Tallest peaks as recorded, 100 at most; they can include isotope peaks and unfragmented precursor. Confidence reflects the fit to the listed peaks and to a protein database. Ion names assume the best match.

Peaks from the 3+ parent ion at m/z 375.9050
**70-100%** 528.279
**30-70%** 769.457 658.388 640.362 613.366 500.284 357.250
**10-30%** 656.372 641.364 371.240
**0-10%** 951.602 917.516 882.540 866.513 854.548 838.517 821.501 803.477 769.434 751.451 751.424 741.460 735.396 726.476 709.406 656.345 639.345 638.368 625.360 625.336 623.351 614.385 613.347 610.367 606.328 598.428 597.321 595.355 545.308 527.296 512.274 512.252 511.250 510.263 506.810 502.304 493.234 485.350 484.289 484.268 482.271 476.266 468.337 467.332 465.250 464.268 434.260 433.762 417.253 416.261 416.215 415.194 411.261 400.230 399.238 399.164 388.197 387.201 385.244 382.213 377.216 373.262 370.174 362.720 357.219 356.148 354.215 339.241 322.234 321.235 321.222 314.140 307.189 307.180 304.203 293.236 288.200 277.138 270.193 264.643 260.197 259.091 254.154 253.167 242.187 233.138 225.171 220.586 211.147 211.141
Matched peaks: 260.20 [y2 +LK]; 357.25 [y3 +P]; 485.35 [y4 +K]; 598.43 [y5 +L]; 506.81 [y8^2 +REE]; 270.19 [b2 +IR]; 399.24 [b3 +E]; 528.28 [b4 +E]; 264.64 [b4^2]; 769.46 [b6 +LK]; 866.51 [b7 +P]; 433.76 [b7^2]; 242.19 [y2-H2O]; 339.24 [y3-H2O]; 467.33 [y4-H2O]; 838.52 [y7-H2O]; 253.17 [b2-NH3]; 382.21 [b3-NH3]; 510.26 [b4-H2O]; 511.25 [b4-NH3]; 623.35 [b5-H2O]; 751.45 [b6-H2O]; 371.24 [a3]; 500.28 [a4]; 741.46 [a6]; 259.09 [EE internal]; 415.19 [REE internal]
Call: IREELKPLK
Probability: 0.99
Calculated mass: 1124.6917 Da
Explained intensity: 53%
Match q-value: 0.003
Measured neutral mass: 1124.693 Da
Order not shown by the fragments: L8-K9

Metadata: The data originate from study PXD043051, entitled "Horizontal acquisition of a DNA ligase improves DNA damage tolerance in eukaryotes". Sample from Adineta vaga. Experimental condition: material: whole animal soluble protein extract. Digestion enzyme: trypsin. Acquisition was done on timsTOF Pro.